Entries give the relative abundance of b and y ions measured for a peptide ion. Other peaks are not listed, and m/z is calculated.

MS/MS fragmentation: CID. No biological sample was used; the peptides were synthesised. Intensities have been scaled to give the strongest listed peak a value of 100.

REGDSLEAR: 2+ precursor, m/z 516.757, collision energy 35
175.119(9.7) <y1>|246.156(79.5) <y2>|
273.119(0.9) <b5^2+>|286.151(2.8) <b2>|
288.161(2.2) <y5^2+>|343.172(1.3) <b3>|
345.674(1.1) <y6^2+>|374.185(0.4) <y7^2+>|
375.199(1.3) <y3>|394.183(2.2) <b7^2+>|
429.701(1.2) <b8^2+>|438.707(6.2) <y8^2+>|
458.199(60.5) <b4>|488.283(8.9) <y4>|
545.231(3.9) <b5>|575.315(65.6) <y5>|
658.315(9.3) <b6>|690.342(2.2) <y6>|
747.363(6.2) <y7>|787.358(100.0) <b7>|
858.395(14.4) <b8>|876.406(9.2) <y8>

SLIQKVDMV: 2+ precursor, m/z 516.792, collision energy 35
201.123(26.4) <b2>|249.127(9.4) <y2>|
285.684(0.1) <b5^2+>|296.162(0.6) <y5^2+>|
314.207(17.0) <b3>|335.218(0.2) <b6^2+>|
360.191(0.8) <y6^2+>|364.154(5.4) <y3>|
392.732(2.1) <b7^2+>|416.733(100.0) <y7^2+>|
442.266(9.9) <b4>|458.252(42.1) <b8^2+>|
463.222(5.6) <y4>|473.276(4.2) <y8^2+>|
570.361(4.9) <b5>|591.317(18.6) <y5>|
669.429(15.7) <b6>|719.376(45.1) <y6>|
784.456(21.5) <b7>|832.460(52.8) <y7>|
915.497(33.2) <b8>|945.544(0.1) <y8>

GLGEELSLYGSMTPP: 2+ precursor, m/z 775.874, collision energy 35
314.171(5.8) <y3>|357.177(1.3) <b4>|
445.212(4.1) <y4>|486.219(3.3) <b5>|
532.244(2.8) <y5>|589.265(16.5) <y6>|
599.304(10.1) <b6>|686.336(2.8) <b7>|
752.328(31.2) <y7>|799.420(16.9) <b8>|
865.412(7.1) <y8>|952.444(16.2) <y9>|
962.483(30.6) <b9>|1019.504(5.5) <b10>|
1065.529(2.6) <y10>|1106.536(3.6) <b11>|
1194.571(2.3) <y11>|1237.577(13.2) <b12>|
1323.614(0.8) <y12>|1338.625(100.0) <b13>

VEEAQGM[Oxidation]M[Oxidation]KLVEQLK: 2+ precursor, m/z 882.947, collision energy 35
260.197(3.5) <y2>|358.161(11.7) <b3>|
388.255(25.4) <y3>|429.198(16.6) <b4>|
429.276(16.6) <y7^2+>|517.298(73.0) <y4>|
557.257(12.7) <b5>|575.268(11.8) <b10^2+>|
576.312(11.3) <y9^2+>|604.823(19.5) <y10^2+>|
614.278(8.1) <b6>|616.366(43.7) <y5>|
668.852(25.7) <y11^2+>|689.323(21.9) <b12^2+>|
704.370(100.0) <y12^2+>|729.451(35.5) <y6>|
753.352(50.7) <b13^2+>|761.313(19.2) <b7>|
768.892(79.4) <y13^2+>|809.894(43.1) <b14^2+>|
833.413(61.9) <y14^2+>|857.545(33.2) <y7>|
908.349(6.5) <b8>|1004.581(15.5) <y8>|
1036.444(22.5) <b9>|1149.528(45.3) <b10>|
1151.616(22.4) <y9>|1208.638(64.2) <y10>|
1248.596(75.5) <b11>|1336.696(17.9) <y11>|
1377.639(52.8) <b12>|1407.733(5.1) <y12>|
1505.697(28.4) <b13>|1536.776(2.0) <y13>|
1618.781(11.3) <b14>

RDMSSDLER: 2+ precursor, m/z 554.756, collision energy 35
175.119(15.2) <y1>|266.640(0.1) <y4^2+>|
272.135(7.7) <b2>|289.124(0.5) <b5^2+>|
304.162(1.9) <y2>|310.156(0.7) <y5^2+>|
346.637(0.5) <b6^2+>|403.176(2.6) <b3>|
403.179(2.6) <b7^2+>|417.246(81.7) <y3>|
419.192(0.9) <y7^2+>|467.700(1.3) <b8^2+>|
476.706(1.8) <y8^2+>|490.208(5.6) <b4>|
532.273(16.2) <y4>|577.240(2.5) <b5>|
619.305(3.0) <y5>|692.267(100.0) <b6>|
706.337(6.3) <y6>|805.351(15.2) <b7>|
837.377(18.6) <y7>|934.393(34.7) <b8>|
952.404(12.8) <y8>

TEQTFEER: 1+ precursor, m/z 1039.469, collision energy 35
304.162(10.5) <y2>|359.156(4.4) <b3>|
433.204(3.8) <y3>|460.204(4.3) <b4>|
580.273(7.9) <y4>|607.272(5.6) <b5>|
681.320(10.5) <y5>|736.315(6.2) <b6>|
809.379(100.0) <y6>|865.357(3.9) <b7>|
938.421(9.2) <y7>

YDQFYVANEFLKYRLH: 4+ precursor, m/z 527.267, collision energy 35
156.077(4.1) <y1>|196.780(1.8) <y4^3+>|
213.135(0.7) <y3^2+>|269.161(1.6) <y2>|
277.173(0.7) <y6^3+>|279.098(2.3) <b2>|
294.666(0.4) <y4^2+>|326.196(1.2) <y7^3+>|
358.714(1.7) <y5^2+>|369.210(2.2) <y8^3+>|
407.156(7.5) <b3>|407.224(7.5) <y9^3+>|
415.256(6.3) <y6^2+>|425.262(5.5) <y3>|
430.903(25.2) <y10^3+>|463.926(24.2) <y11^3+>|
488.790(7.3) <y7^2+>|518.281(23.3) <y12^3+>|
553.311(15.9) <y8^2+>|554.225(23.2) <b4>|
567.303(6.3) <y13^3+>|588.325(1.9) <y4>|
610.333(36.2) <y9^2+>|645.851(100.0) <y10^2+>|
648.332(6.8) <y15^3+>|695.385(64.2) <y11^2+>|
716.420(2.1) <y5>|717.288(40.7) <b5>|
776.917(7.3) <y12^2+>|816.356(11.5) <b6>|
829.504(0.8) <y6>|841.398(1.1) <b13^2+>|
850.451(3.7) <y13^2+>|887.393(0.9) <b7>|
914.481(0.2) <y14^2+>|919.449(0.3) <b14^2+>|
971.994(0.1) <y15^2+>|975.991(0.1) <b15^2+>|
1001.436(0.1) <b8>|1105.615(0.1) <y8>|
1130.479(0.1) <b9>|1219.658(0.1) <y9>|
1277.547(0.1) <b10>

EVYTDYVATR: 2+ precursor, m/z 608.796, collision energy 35
175.119(3.0) <y1>|229.118(9.0) <b2>|
276.167(23.8) <y2>|305.171(0.7) <y5^2+>|
347.204(100.0) <y3>|392.182(4.0) <b3>|
413.209(1.9) <y7^2+>|446.272(51.6) <y4>|
493.229(4.6) <b4>|494.740(39.1) <y8^2+>|
544.275(50.7) <y9^2+>|608.256(0.2) <b5>|
609.336(0.1) <y5>|724.362(41.6) <y6>|
771.320(4.0) <b6>|825.410(42.7) <y7>|
870.388(7.0) <b7>|941.425(6.1) <b8>|
988.473(39.5) <y8>|1042.473(2.0) <b9>

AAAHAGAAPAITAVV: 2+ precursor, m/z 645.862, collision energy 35
214.119(0.1) <b3>|217.155(1.7) <y2>|
275.640(0.1) <b7^2+>|288.192(0.3) <y3>|
311.159(0.1) <b8^2+>|351.178(0.1) <b4>|
359.685(0.1) <b9^2+>|389.239(1.6) <y4>|
395.204(0.1) <b10^2+>|422.215(0.3) <b5>|
451.746(1.5) <b11^2+>|479.236(0.6) <b6>|
502.270(5.1) <b12^2+>|502.324(5.1) <y5>|
537.788(30.3) <b13^2+>|539.306(0.3) <y12^2+>|
550.273(1.2) <b7>|573.361(9.7) <y6>|
574.825(0.3) <y13^2+>|587.322(100.0) <b14^2+>|
610.343(0.1) <y14^2+>|621.310(4.7) <b8>|
670.413(3.2) <y7>|718.363(0.2) <b9>|
741.451(0.9) <y8>|789.400(1.4) <b10>|
812.488(0.1) <y9>|869.509(0.1) <y10>|
902.484(7.3) <b11>|940.546(0.1) <y11>|
1003.532(1.8) <b12>|1074.569(7.0) <b13>|
1077.605(0.2) <y12>|1173.637(0.1) <b14>

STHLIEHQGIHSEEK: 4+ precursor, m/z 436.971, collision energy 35
147.113(2.8) <y1>|189.087(6.8) <b2>|
203.103(0.1) <y3^2+>|210.434(0.1) <y5^3+>|
220.119(0.1) <b4^2+>|246.619(1.3) <y4^2+>|
248.129(0.1) <y6^3+>|267.136(0.7) <y7^3+>|
273.477(0.1) <b7^3+>|276.155(9.9) <y2>|
309.823(0.3) <y8^3+>|316.163(1.0) <b8^3+>|
326.146(4.5) <b3>|335.170(0.2) <b9^3+>|
341.182(0.7) <b6^2+>|355.509(9.3) <y9^3+>|
371.690(1.0) <y6^2+>|372.865(0.6) <b10^3+>|
400.201(4.9) <y7^2+>|405.198(1.7) <y3>|
409.711(15.2) <b7^2+>|418.551(12.4) <b11^3+>|
439.230(0.3) <b4>|447.562(2.8) <b12^3+>|
473.912(25.1) <y12^3+>|490.576(19.2) <b13^3+>|
492.230(10.6) <y4>|502.251(5.9) <b9^2+>|
519.599(100.0) <y13^3+>|532.760(10.3) <y9^2+>|
533.590(30.9) <b14^3+>|552.314(1.7) <b5>|
553.281(4.2) <y14^3+>|558.793(5.8) <b10^2+>|
597.281(5.9) <y10^2+>|627.323(3.1) <b11^2+>|
629.289(2.9) <y5>|653.823(6.4) <y11^2+>|
670.839(0.5) <b12^2+>|681.357(2.5) <b6>|
710.365(2.8) <y12^2+>|742.373(0.3) <y6>|
778.894(0.1) <y13^2+>|799.394(2.1) <y7>|
799.882(2.1) <b14^2+>|818.416(0.6) <b7>|
927.453(0.5) <y8>|1003.496(0.2) <b9>

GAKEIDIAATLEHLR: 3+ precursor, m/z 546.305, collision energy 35
175.119(9.8) <y1>|213.135(11.3) <y3^2+>|
250.147(1.6) <b5^2+>|257.161(4.4) <b3>|
277.656(4.3) <y4^2+>|288.203(19.0) <y2>|
334.198(14.1) <y5^2+>|364.203(9.3) <b7^2+>|
384.722(25.1) <y6^2+>|386.203(17.0) <b4>|
399.721(14.3) <b8^2+>|420.240(28.7) <y7^2+>|
425.262(53.4) <y3>|435.240(12.8) <b9^2+>|
455.759(28.3) <y8^2+>|485.764(17.4) <b10^2+>|
499.287(18.3) <b5>|512.301(47.8) <y9^2+>|
554.305(80.9) <y4>|569.814(16.7) <y10^2+>|
614.314(29.1) <b6>|626.356(53.9) <y11^2+>|
667.389(63.6) <y5>|675.357(27.4) <b13^2+>|
690.878(100.0) <y12^2+>|727.398(39.6) <b7>|
731.899(17.0) <b14^2+>|754.925(27.9) <y13^2+>|
768.436(85.6) <y6>|790.444(3.6) <y14^2+>|
798.436(27.7) <b8>|839.473(35.9) <y7>|
869.473(22.9) <b9>|910.510(10.8) <y8>|
970.520(13.2) <b10>|1138.621(1.6) <y10>|
1212.647(3.4) <b12>